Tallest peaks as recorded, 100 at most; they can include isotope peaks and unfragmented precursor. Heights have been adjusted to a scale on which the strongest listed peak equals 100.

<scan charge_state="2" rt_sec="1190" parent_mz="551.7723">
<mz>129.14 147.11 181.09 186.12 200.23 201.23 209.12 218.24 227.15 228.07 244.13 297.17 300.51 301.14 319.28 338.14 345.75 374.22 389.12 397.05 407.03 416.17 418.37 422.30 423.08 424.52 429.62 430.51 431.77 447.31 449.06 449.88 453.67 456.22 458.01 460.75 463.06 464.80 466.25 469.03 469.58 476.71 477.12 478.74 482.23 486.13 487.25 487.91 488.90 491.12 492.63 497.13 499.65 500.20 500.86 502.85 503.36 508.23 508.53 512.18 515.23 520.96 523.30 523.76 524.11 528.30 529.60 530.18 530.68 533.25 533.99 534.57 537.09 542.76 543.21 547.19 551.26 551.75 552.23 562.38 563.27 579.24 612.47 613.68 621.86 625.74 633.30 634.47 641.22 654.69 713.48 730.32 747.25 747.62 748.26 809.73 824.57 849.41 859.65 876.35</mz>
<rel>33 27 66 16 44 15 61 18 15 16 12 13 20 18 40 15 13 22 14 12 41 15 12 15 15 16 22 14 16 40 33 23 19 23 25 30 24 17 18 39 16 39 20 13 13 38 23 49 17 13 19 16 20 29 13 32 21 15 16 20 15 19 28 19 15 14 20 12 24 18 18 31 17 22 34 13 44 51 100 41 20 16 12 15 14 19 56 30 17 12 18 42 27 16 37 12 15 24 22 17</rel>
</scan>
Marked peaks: 147.11 -> y1 +K, 218.24 -> y2 +A, 319.28 -> y3 +T, 447.31 -> y4 +K, 562.38 -> y5 +D, 633.30 -> y6 +A, 747.25 -> y7 +N, 374.22 -> y7^2, 876.35 -> y8 +E, 227.15 -> b2 +EP, 129.14 -> y1-H2O, 209.12 -> b2-H2O, 338.14 -> b3-H2O, 543.21 -> prec-H2O^2, 563.27 -> y5 iso1, 634.47 -> y6 iso1
Interpretation: EPENADKTAK
Estimated confidence: 99%
Other possibilities: none in contention
Mods: none
Formula: C45H75N13O19
Backbone bonds with an ion: 8 of 9
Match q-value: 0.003
Protein's organism: Chlamydomonas reinhardtii

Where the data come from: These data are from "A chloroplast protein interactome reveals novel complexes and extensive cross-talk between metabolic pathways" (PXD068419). Species: Chlamydomonas reinhardtii. Recorded for this sample: material: cells; genotype: expressing Venus-3xFLAG-tagged chloroplast protein; treatment: anti-FLAG affinity purification; medium: TP medium, air bubbling, 150 umol photons m-2 s-1 light; extract: FLAG pull-down eluate, in-gel tryptic digest. The digestion used trypsin. Source instrument: Orbitrap Fusion Lumos. Fragment m/z values are accurate only to about 0.5.